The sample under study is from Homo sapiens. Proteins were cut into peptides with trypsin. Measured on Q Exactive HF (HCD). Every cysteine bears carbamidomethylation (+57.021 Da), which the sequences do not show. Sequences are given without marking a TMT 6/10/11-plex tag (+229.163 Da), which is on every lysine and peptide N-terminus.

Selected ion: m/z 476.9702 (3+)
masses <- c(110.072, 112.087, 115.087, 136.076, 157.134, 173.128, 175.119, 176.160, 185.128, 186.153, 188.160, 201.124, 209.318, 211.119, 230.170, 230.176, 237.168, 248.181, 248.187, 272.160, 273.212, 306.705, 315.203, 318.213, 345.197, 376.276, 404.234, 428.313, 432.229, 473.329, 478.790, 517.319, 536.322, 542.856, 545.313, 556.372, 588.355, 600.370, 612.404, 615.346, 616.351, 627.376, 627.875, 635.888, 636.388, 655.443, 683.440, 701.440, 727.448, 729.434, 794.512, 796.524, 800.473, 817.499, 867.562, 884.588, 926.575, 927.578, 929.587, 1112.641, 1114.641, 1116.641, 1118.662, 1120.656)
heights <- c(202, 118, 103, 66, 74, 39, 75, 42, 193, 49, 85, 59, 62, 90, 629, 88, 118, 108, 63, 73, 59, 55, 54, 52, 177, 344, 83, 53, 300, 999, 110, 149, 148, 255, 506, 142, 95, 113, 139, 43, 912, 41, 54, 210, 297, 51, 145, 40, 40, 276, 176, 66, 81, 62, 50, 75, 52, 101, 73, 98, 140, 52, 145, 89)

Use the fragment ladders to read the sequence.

Taking the precursor at m/z 476.9702 with its charge of 3+, we get a neutral mass of 1427.889 Da.

y series, read from the C-terminus, starting from water plus a proton (19.018):
y1 376.276: +357.258 = K(+229.16)
y2 473.329: +97.053 = P
y? 884.588: +411.259 = a gap of unknown composition
Delta (MH+ - last y): 544.31 = a gap of unknown composition

Stepping through the b ions from the N-terminus, beginning from a proton (1.007):
b1 345.197: +344.190 = D with the terminal +229.16
b2 432.229: +87.032 = S
b3 545.313: +113.084 = L/I
b4 616.351: +71.038 = A
b5 729.434: +113.083 = L/I
b6 800.473: +71.039 = A
MH+ less water exceeds the last b ion by 610.41, corresponding to a gap of unknown composition

Given the precursor mass, the b ion at 800.473 and the y ion at 473.329 break bonds that are 156.10 apart: R

Calculated mass 1427.887 Da; matched peptide DSLALARPK. Note that the steps do not separate L from I.

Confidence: secure, 99%
Marked peaks: 376.276 y1 | 473.329 y2 | 237.168 y2^2 | 884.588 y6 | 542.856 y8^2 | 345.197 b1 | 432.229 b2 | 545.313 b3 | 616.351 b4 | 729.434 b5 | 800.473 b6 | 478.790 b7^2 | 612.404 y3-17 | 306.705 y3-17^2 | 683.440 y4-17 | 796.524 y5-17 | 867.562 y6-17 | 404.234 a2 | 517.319 a3 | 588.355 a4 | 701.440 a5 | 157.134 internal LA-28 | 173.128 internal SL-28 | 185.128 internal LA | 201.124 internal SL | 272.160 internal SLA | 112.087 immonium R-17 | 230.170 tag ion